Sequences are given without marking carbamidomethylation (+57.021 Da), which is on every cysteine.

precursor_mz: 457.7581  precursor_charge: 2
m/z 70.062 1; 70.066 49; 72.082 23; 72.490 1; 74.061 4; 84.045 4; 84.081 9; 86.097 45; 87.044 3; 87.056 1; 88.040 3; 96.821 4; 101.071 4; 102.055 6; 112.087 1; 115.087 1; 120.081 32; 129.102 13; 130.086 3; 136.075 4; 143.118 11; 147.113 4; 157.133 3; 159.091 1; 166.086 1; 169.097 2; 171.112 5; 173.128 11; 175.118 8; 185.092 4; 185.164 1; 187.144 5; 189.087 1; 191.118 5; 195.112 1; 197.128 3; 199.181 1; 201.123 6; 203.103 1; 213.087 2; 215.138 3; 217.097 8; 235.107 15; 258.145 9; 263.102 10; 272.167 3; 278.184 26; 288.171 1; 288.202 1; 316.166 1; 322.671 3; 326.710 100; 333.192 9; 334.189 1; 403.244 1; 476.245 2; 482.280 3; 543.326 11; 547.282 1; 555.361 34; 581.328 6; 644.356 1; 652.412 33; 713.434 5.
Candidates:
1. FDPPAVLR (confidence 0.80)
2. none of these (confidence 0.20)
Matched peaks:
70.066 imm P
72.082 imm V
86.097 imm L/I
88.040 imm D
112.087 imm R-NH3
120.081 imm F
143.118 int. AV-CO
169.097 int. PA
171.112 int. AV
175.118 y_1
185.092 int. DP-CO
195.112 int. PP
213.087 int. DP
235.107 a_2
263.102 b_2
278.184 y_5²⁺
288.202 y_2
326.710 y_6²⁺
555.361 y_5
652.412 y_6

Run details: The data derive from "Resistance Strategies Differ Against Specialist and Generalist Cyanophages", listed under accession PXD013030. Conditions of this sample: organism: Synechococcus; treatment: cyanophage infection. The enzyme used for digestion was trypsin. Run on Q Exactive, fragmented with HCD.